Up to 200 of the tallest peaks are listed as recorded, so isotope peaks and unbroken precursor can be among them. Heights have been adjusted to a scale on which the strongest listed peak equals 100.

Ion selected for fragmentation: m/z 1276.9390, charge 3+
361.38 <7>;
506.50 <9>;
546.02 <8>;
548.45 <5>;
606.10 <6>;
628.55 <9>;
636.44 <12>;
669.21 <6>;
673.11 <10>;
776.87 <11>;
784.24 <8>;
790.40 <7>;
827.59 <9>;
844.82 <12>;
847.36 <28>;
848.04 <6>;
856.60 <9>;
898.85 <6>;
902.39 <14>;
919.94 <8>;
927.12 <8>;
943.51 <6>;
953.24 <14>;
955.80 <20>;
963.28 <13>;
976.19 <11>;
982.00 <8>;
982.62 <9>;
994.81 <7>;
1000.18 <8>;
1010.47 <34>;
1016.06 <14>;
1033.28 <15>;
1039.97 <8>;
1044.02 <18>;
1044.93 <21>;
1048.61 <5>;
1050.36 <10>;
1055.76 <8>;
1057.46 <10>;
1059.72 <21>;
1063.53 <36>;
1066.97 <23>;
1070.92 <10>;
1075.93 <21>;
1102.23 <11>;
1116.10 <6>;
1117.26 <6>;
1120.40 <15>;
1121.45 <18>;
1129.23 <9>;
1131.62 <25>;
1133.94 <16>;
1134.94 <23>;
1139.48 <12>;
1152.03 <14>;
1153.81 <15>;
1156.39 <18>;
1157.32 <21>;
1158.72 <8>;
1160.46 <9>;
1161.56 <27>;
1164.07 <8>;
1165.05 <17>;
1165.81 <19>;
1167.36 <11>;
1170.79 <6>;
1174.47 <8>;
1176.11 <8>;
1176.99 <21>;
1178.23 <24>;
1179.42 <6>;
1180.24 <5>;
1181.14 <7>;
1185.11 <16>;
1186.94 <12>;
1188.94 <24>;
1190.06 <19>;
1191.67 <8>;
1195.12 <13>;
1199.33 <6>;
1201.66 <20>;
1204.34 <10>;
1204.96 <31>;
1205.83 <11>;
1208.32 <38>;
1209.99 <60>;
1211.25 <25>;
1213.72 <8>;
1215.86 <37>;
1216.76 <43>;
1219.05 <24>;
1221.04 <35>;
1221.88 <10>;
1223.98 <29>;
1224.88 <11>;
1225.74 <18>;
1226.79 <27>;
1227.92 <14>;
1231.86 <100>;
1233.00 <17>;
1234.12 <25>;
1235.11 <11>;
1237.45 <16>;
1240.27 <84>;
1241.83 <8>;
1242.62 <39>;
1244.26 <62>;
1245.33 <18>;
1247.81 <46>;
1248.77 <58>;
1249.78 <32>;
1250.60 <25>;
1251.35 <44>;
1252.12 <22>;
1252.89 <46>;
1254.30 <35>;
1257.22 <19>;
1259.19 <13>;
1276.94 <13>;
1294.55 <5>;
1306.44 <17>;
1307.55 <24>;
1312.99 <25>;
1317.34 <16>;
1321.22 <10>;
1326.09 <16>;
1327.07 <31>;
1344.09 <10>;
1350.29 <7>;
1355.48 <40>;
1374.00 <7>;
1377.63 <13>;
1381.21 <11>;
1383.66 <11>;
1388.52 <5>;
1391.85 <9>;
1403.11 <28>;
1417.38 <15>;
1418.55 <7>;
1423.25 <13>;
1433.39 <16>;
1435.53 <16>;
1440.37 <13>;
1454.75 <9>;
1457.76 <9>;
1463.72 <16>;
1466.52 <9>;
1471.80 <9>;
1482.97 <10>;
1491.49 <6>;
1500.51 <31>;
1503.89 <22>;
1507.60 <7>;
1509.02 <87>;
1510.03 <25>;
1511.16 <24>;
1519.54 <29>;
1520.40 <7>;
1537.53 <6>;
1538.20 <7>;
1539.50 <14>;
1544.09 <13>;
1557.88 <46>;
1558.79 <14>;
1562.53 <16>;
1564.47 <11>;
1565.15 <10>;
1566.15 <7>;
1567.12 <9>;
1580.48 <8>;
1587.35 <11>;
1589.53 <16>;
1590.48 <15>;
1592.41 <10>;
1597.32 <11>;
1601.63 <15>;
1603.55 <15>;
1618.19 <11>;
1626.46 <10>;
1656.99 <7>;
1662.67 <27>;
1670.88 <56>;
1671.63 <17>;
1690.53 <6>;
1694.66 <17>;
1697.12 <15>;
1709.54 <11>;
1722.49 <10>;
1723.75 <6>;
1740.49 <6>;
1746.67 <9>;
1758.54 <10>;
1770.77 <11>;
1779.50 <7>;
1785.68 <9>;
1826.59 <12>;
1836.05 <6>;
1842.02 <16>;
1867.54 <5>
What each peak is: y_3 (361.38); y_8 (790.40); y_9 (847.36); y_11 (1063.53); y_12 (1120.40); y_14 (1306.44); y_15 (1377.63); y_17 (1562.53); y_19++ (943.51); y_27++ (1391.85); y_29++ (1509.02); y_30++ (1565.15); y_35+++ (1209.99); y_37+++ (1247.81); b_12 (1174.47); b_13++ (636.44); b_15 (1471.80); b_25++ (1326.09); b_29++ (1491.49); b_15-NH3 (1454.75); b_24-H2O++ (1252.89)
Best candidate: SGGASEPLLPHQPSLETQLYC(cam)GQAEGGSEGPSTSGTLK with an M+1 precursor (long shot); else SGGASEPLLPHQ(deam)PSLETQLYC(cam)GQAEGGSEGPSTSGTLK (long shot); else SGGASEPLLPHQPSLETQ(deam)LYC(cam)GQAEGGSEGPSTSGTLK (long shot)
Neutral mass: 3827.795 Da (M+1 peak)

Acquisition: Peptides were generated by digestion with trypsin. MS2 fragmentation method: CID. Fragment m/z values are accurate only to about 0.5.